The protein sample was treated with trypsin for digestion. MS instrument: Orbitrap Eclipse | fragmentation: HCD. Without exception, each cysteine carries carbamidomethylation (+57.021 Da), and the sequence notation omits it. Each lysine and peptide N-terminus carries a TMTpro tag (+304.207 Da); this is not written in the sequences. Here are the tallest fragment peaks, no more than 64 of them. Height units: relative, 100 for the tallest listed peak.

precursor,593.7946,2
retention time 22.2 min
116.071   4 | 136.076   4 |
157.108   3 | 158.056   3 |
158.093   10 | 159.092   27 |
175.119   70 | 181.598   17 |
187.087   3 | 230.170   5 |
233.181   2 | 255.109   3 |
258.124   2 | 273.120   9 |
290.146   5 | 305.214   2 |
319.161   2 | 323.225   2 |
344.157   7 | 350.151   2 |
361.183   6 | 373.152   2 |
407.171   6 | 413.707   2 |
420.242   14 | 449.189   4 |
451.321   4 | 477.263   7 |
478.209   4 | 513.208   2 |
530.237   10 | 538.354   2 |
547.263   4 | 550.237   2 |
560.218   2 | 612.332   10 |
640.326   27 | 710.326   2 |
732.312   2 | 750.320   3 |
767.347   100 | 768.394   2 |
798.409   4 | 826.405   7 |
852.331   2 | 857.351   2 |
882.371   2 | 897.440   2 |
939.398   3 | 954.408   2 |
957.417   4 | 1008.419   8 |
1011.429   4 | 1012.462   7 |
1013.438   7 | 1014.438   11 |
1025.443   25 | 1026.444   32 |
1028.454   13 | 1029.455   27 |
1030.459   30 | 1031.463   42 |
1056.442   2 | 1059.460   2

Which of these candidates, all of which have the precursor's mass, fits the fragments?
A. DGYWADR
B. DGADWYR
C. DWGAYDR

Candidate A.

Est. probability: 0.99
Explained peaks:
m/z 136.076: immonium Y
m/z 157.108: y1-18
m/z 158.093: y1-17
m/z 159.092: immonium W
m/z 175.119: y1
m/z 258.124: int(WA)
m/z 273.120: y2-17
m/z 290.146: y2
m/z 305.214: intact tag
m/z 344.157: y3-17
m/z 350.151: int(YW)
m/z 361.183: y3
m/z 373.152: int(WAD)
m/z 407.171: int(GYW)
m/z 420.242: b1
m/z 477.263: b2
m/z 478.209: int(GYWA)
m/z 530.237: y4-17
m/z 547.263: y4
m/z 612.332: a3
m/z 640.326: b3
m/z 710.326: y5
m/z 750.320: y6-17
m/z 767.347: y6
m/z 798.409: a4
m/z 826.405: b4
m/z 897.440: b5
m/z 1012.462: b6